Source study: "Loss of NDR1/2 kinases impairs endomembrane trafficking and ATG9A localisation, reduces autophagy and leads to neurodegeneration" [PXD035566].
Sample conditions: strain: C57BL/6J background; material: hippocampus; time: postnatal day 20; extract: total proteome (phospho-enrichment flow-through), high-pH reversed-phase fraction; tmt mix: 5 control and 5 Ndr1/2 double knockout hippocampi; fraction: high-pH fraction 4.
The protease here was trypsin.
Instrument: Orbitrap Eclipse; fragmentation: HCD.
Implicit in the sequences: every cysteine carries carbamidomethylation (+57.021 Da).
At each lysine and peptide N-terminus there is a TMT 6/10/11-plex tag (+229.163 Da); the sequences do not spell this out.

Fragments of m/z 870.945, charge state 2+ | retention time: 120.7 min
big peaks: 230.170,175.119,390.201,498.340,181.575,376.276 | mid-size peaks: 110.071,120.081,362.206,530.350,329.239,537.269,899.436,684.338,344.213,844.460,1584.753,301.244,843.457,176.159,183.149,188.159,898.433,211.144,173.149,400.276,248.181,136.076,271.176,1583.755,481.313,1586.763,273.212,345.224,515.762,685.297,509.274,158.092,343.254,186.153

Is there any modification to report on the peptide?
No modifications to list.

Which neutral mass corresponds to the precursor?
1739.875 Da. Working: subtract the proton mass 1.00728 from the m/z, then multiply by 2.

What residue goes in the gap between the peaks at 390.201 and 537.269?
The distance between the peaks is 147.068, which fits the residue mass of phenylalanine (F), 147.068.

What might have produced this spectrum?
CFFVDESEPLLR
Probability correct: 99%

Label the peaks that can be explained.
intact tag: 230.170
y1: 175.119
b1: 390.201
y4: 498.340
imm F: 120.081
a1: 362.206
b2: 537.269
b3: 684.338
y7 13C: 844.460
y7: 843.457
b5: 898.433
y2-NH3: 271.176
y4-NH3: 481.313
a2: 509.274
y1-NH3: 158.092

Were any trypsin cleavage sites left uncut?
Missed sites: 0.

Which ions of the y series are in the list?
y1, y4 and y7.